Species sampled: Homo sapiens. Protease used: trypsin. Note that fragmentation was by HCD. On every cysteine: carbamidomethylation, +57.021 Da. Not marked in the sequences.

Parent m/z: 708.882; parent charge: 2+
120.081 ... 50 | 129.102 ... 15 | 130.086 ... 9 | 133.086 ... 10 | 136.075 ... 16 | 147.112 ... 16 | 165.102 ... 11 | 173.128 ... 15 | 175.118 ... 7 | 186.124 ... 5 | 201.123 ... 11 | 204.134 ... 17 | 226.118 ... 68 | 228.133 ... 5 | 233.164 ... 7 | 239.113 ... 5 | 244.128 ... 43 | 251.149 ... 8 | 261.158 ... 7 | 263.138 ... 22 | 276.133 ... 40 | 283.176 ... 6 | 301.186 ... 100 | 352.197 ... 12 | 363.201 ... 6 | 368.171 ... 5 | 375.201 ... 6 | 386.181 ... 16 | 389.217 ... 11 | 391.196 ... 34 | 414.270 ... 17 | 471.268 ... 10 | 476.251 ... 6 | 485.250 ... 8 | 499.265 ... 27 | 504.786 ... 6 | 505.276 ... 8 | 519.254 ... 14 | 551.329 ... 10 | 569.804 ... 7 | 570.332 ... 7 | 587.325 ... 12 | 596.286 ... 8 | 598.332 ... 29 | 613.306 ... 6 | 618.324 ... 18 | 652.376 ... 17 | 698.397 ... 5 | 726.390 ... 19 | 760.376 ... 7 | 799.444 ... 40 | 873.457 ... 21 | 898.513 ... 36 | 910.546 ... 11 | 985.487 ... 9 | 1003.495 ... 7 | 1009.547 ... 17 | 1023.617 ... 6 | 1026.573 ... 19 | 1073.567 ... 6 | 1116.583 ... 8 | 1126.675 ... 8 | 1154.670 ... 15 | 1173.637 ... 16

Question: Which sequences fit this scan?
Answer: [Carbamyl]-SIFQVFTHLPGK [confident]

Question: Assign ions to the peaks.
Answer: 147.11 -> y1; 204.13 -> y2; 301.19 -> y3; 414.27 -> y4; 551.33 -> y5; 652.38 -> y6; 799.44 -> y7; 898.51 -> y8; 1026.57 -> y9; 1173.64 -> y10; 587.33 -> y10++; 244.13 -> b2; 391.20 -> b3; 519.25 -> b4; 618.32 -> b5; 1003.50 -> b8; 1116.58 -> b9; 129.10 -> y1-H2O; 130.09 -> y1-NH3; 186.12 -> y2-H2O; 283.18 -> y3-H2O; 1009.55 -> y9-NH3; 504.79 -> y9-H2O++; 505.28 -> y9-NH3++; 226.12 -> b2-H2O; 985.49 -> b8-H2O; 363.20 -> a3; 228.13 -> internal QV; 233.16 -> internal IF-CO; 239.11 -> internal TH; 251.15 -> internal HL; 261.16 -> internal IF; 276.13 -> internal FQ; 352.20 -> internal THL; 368.17 -> internal FTH-H2O; 375.20 -> internal FQV; 386.18 -> internal FTH; 389.22 -> internal IFQ; 476.25 -> internal QVFT; 485.25 -> internal VFTH; 499.27 -> internal FTHL; 120.08 -> imm(F)